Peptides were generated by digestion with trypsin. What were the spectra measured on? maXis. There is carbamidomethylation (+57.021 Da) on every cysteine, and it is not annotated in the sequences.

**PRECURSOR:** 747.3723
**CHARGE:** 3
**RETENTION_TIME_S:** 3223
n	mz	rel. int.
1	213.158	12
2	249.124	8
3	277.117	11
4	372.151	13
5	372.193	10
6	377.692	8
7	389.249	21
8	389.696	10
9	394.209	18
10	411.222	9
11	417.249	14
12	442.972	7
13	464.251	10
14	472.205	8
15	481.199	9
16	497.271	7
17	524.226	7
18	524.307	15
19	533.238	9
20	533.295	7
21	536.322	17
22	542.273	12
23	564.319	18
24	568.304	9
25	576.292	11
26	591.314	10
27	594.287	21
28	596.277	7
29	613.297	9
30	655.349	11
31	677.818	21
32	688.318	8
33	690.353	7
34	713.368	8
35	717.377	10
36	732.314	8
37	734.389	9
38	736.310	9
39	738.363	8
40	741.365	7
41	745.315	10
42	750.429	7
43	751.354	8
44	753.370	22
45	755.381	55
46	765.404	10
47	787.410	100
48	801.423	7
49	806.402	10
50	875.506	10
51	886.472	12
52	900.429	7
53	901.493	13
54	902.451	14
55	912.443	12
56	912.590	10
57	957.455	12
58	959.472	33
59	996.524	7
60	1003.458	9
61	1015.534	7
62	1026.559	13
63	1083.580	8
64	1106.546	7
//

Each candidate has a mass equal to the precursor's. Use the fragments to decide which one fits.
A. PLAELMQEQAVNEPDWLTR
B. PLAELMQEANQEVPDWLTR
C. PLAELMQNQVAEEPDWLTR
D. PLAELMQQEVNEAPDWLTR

PLAELMQEANQEVPDWLTR, option B.

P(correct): 0.99
Assignments: 389.249 [y3+], 690.353 [y5+], 787.410 [y6+], 394.209 [y6++], 886.472 [y7+], 1015.534 [y8+], 411.222 [b4+], 524.307 [b5+], 655.349 [b6+], 912.443 [b8+], 765.404 [b7-H2O+], 741.365 [p-H2O+++], 372.151 [int. NQE], 613.297 [int. PDWLT]